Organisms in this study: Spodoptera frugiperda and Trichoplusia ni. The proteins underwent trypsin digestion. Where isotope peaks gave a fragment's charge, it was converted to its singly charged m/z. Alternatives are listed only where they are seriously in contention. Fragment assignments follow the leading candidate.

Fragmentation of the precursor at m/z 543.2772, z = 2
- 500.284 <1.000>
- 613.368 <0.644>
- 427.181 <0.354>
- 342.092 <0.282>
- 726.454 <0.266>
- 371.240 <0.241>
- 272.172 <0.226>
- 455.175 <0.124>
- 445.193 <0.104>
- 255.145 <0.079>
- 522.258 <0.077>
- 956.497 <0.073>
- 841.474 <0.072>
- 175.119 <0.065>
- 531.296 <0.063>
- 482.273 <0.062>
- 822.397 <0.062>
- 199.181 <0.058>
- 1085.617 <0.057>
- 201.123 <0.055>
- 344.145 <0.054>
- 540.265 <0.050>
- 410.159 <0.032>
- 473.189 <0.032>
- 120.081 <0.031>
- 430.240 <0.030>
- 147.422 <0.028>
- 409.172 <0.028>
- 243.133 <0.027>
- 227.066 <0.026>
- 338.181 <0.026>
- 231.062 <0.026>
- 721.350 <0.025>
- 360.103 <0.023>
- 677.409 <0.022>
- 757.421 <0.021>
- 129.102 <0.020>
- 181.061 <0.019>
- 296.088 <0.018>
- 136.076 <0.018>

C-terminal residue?
R (arginine).

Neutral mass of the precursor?
Evaluating 2 × (m/z − 1.00728) gives 1084.540 Da.

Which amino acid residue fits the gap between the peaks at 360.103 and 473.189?
The spacing comes out at 113.086. That corresponds to leucine or isoleucine (L/I), residue mass 113.084.

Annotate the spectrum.
175.119 [y1 +R], 272.172 [y2 +P], 371.240 [y3 +V], 500.284 [y4 +E], 613.368 [y5 +I], 726.454 [y6 +L], 841.474 [y7 +D], 956.497 [y8 +N[+0.9840]], 360.103 [b3 +EN[+0.9840]D], 473.189 [b4 +L], 255.145 [y2-NH3], 482.273 [y4-H2O], 227.066 [b2-H2O], 342.092 [b3-H2O], 455.175 [b4-H2O], 445.193 [a4], 231.062 [N[+0.9840]D internal], 243.133 [IE internal], 344.145 [N[+0.9840]DL internal]

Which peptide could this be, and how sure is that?
  EN[+0.9840]DLIEVPR - 0.99

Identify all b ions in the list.
b3 and b4.

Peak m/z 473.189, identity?
The peak at m/z 473.189 belongs to b4, i.e. the first 4 residues (ENDL), charge 1+.